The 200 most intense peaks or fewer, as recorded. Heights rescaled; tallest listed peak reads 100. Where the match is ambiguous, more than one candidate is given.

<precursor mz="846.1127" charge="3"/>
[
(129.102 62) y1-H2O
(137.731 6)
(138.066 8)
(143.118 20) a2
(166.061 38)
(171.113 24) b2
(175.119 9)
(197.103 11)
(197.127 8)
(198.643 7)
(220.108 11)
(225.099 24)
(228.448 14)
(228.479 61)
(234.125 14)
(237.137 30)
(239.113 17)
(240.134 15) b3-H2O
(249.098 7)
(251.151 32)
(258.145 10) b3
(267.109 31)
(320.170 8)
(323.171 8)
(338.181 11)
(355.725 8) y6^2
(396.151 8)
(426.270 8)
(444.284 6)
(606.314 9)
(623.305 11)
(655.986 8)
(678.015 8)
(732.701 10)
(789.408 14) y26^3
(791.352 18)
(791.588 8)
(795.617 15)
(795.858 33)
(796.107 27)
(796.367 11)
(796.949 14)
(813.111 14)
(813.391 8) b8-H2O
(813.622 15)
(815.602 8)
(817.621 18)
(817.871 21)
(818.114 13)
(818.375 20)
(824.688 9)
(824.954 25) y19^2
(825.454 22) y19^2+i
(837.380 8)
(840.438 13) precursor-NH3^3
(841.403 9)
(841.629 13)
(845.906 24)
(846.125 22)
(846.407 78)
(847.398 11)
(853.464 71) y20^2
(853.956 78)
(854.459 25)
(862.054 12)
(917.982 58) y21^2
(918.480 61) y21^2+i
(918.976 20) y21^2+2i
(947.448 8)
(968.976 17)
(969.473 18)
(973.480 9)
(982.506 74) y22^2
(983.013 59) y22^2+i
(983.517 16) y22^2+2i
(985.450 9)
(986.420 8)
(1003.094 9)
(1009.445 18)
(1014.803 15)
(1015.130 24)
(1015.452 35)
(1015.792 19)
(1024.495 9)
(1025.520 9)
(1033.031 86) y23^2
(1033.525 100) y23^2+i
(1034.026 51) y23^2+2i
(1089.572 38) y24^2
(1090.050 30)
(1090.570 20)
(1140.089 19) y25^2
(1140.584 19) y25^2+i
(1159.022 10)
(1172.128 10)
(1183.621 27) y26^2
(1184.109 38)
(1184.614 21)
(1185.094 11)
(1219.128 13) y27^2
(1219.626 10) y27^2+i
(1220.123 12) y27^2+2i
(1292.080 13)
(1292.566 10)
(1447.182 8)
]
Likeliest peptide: VASTLTEEGGGGGGGGGSVAPKPPRGRK, probability 0.90
Formula: C105H178N36O37
Backbone bonds with an ion: 10 of 27
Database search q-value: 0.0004

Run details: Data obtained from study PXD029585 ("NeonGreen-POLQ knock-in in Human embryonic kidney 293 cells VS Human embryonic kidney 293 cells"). The sample under study is from Homo sapiens. Sample details: strain: HEK-293T; material: nuclear extract; extract: mNeonGreen-Trap immunoprecipitation. For digestion, trypsin was used. Recorded with HCD fragmentation (instrument: Orbitrap Exploris 480).